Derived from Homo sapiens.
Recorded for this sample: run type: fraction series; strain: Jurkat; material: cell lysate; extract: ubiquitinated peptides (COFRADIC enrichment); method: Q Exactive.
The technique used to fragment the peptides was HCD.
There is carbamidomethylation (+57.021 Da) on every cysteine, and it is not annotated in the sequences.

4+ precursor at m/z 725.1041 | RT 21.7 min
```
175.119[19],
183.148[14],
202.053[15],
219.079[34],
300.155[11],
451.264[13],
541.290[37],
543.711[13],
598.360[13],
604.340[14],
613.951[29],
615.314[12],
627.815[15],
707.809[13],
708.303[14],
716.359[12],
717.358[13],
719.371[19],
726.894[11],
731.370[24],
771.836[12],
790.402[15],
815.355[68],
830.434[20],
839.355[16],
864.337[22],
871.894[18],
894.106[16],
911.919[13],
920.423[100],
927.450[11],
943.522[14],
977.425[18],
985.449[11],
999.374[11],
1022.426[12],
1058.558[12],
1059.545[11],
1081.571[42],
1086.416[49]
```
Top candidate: N[Deamidated]AMIEKKLEPLSQDEDQHADLTQSR 90%
Modifications: deamidation on N1; Explained intensity: 42%; Bond coverage: 10 of 24; From protein: Deoxyhypusine synthase (DHPS, P49366); Species: Homo sapiens; Precursor neutral mass: 2896.387 Da; Order not fixed by the main ion series: N1-E9, D14-Q17, L21-S24
Peak labels: 920.423 -> y16 2+, 815.355 -> y14 2+, 613.951 -> y16 3+, 175.119 -> y1, 719.371 -> y6, 871.894 -> y15 2+, 790.402 -> y7, 604.340 -> y5, 707.809 -> y12 2+, 911.919 -> y16-NH3 2+, 771.836 -> y13 2+, 1058.558 -> b9, 300.155 -> ADL internal, 927.450 -> y8